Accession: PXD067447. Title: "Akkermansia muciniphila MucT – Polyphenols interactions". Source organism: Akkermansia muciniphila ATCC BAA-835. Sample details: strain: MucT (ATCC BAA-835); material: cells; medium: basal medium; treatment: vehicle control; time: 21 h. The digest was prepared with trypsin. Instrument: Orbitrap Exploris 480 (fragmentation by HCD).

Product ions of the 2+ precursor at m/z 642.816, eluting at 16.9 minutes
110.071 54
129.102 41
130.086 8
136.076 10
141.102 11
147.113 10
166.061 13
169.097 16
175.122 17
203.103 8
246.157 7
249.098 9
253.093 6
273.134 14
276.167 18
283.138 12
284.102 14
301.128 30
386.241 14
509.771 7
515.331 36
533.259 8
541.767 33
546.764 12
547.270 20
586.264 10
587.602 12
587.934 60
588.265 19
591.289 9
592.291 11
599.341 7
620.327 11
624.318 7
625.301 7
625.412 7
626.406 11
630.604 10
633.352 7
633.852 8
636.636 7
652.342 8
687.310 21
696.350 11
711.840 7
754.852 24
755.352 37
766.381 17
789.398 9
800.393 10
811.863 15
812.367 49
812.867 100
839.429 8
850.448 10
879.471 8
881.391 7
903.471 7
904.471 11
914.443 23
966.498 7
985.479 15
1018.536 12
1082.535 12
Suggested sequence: TTPANLTYM[Oxidation]TR
Confidence: confident, 99%
Other possibilities: nothing close
Mods: oxidation on M9 | Monoisotopic mass: 1283.6180 Da | Share of listed intensity explained: 21% | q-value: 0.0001 | Neutral mass: 1283.617 Da | Order not shown by the fragments: Y8-M9
Marked peaks:
110.071 54 none
129.102 41 none
130.086 8 none
136.076 10 imm. Y
141.102 11 none
147.113 10 none
166.061 13 none
169.097 16 none
175.122 17 y1
203.103 8 b2
246.157 7 none
249.098 9 none
253.093 6 none
273.134 14 none
276.167 18 y2
283.138 12 none
284.102 14 none
301.128 30 none
386.241 14 none
509.771 7 y9-CH4SO^2
515.331 36 none
533.259 8 y9-NH3^2
541.767 33 y9^2
546.764 12 none
547.270 20 none
586.264 10 y4
587.602 12 none
587.934 60 none
588.265 19 none
591.289 9 none
592.291 11 y10^2
599.341 7 none
620.327 11 none
624.318 7 none
625.301 7 none
625.412 7 none
626.406 11 none
630.604 10 none
633.352 7 none
633.852 8 none
636.636 7 none
652.342 8 none
687.310 21 y5
696.350 11 none
711.840 7 none
754.852 24 none
755.352 37 none
766.381 17 none
789.398 9 none
800.393 10 y6
811.863 15 none
812.367 49 none
812.867 100 none
839.429 8 none
850.448 10 y7-CH4SO
879.471 8 none
881.391 7 none
903.471 7 none
904.471 11 none
914.443 23 y7
966.498 7 none
985.479 15 y8
1018.536 12 y9-CH4SO
1082.535 12 y9